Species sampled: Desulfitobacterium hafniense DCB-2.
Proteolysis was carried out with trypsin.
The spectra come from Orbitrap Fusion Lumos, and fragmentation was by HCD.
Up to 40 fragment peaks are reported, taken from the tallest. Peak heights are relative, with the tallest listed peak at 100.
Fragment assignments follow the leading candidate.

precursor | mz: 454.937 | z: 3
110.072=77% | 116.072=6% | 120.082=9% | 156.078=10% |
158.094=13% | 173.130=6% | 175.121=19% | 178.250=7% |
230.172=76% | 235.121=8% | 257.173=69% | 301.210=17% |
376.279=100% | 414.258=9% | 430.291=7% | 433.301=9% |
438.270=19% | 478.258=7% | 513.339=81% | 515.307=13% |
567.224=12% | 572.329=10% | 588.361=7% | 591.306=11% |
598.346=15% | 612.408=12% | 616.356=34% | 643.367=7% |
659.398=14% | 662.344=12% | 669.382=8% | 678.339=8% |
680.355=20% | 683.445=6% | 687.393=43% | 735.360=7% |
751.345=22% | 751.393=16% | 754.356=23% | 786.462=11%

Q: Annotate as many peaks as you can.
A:
110.072: imm(H)
230.172: whole tag
257.173: y2²⁺
376.279: y1
414.258: b2-CH4SO
478.258: b2
513.339: y2
515.307: b3-CH4SO
612.408: y3
616.356: b4-CH4SO
662.344: b4-H2O
680.355: b4
683.445: y4
687.393: b5-CH4SO
751.393: b5
786.462: b6-CH4SO

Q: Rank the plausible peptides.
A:
#1 (+229.16)-M(+15.99)TTTAVHK(+229.16) (confidence 99%)

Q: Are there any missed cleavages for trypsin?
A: No missed cleavages.

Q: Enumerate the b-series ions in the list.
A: b2, b4 and b5.

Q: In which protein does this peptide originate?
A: Acyl-CoA dehydrogenase domain protein (Dhaf_0310, B8G0V8), residues 137 to 144.

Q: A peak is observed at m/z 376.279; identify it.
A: m/z 376.279 represents y1, namely the last residue (K), charge 1+.